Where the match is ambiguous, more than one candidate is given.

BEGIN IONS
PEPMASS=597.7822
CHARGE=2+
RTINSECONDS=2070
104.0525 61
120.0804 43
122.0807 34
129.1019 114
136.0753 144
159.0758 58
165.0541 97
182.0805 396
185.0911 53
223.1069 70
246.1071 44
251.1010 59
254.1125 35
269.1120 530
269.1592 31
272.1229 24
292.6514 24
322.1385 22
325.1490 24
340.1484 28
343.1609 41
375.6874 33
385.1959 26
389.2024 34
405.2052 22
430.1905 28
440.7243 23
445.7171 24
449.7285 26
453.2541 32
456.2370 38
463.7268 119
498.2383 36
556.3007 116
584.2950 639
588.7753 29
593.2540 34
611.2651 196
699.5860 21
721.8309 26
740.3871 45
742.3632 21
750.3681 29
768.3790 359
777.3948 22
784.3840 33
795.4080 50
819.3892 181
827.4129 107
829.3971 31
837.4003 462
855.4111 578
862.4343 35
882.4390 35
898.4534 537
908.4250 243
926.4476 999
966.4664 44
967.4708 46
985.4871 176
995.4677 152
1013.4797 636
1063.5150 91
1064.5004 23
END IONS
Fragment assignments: 182.0805 y1 +Y | 269.1120 y2 +S | 340.1484 y3 +A | 611.2651 y6 +PSS | 966.4664 y9 +RAQ | 1063.5150 y10 +P | 385.1959 b3 +MPR | 456.2370 b4 +A | 584.2950 b5 +Q | 292.6514 b5++ | 768.3790 b7 +PS | 855.4111 b8 +S | 926.4476 b9 +A | 463.7268 b9++ | 1013.4797 b10 +S | 251.1010 y2-H2O | 322.1385 y3-H2O | 593.2540 y6-H2O | 750.3681 b7-H2O | 375.6874 b7-H2O++ | 837.4003 b8-H2O | 995.4677 b10-H2O | 498.2383 b10-H2O++ | 556.3007 a5 | 740.3871 a7 | 827.4129 a8 | 898.4534 a9 | 985.4871 a10 | 588.7753 precursor-H2O++ | 159.0758 internal-SA | 185.0911 internal-PS | 246.1071 internal-SSA | 254.1125 internal-PSS-H2O | 272.1229 internal-PSS | 343.1609 internal-PSSA | 430.1905 internal-PSSAS | 453.2541 internal-PRAQ | 104.0525 immonium M | 136.0753 immonium Y | 967.4708 y9 isotope
Peptide call: MPRAQPSSASY, secure, 99%
Molecular formula: C50H79N15O17S
Calculated mass: 1193.5499 Da
Share of listed intensity explained: 85%
Backbone bonds with an ion: 9 of 10
Source protein: Angiomotin (AMOT, Q4VCS5)
Protein positions: 410-420
Measured neutral mass: 1193.550 Da

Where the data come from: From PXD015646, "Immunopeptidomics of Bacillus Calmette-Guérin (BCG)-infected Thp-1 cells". The study looks for mycobacterial peptides presented by HLA molecules on THP-1 macrophages infected with BCG, to find new tuberculosis vaccine antigens. HLA class I (W6/32) peptides were eluted from infected cells under several conditions (live or heat-killed BCG, with or without IFN-gamma plus anti-IL10, harvested at 1 or 7 days). Each sample was split into two HPLC fraction pools. These peptides were analyzed without prior protease digestion. Instrument used: Orbitrap Fusion Lumos.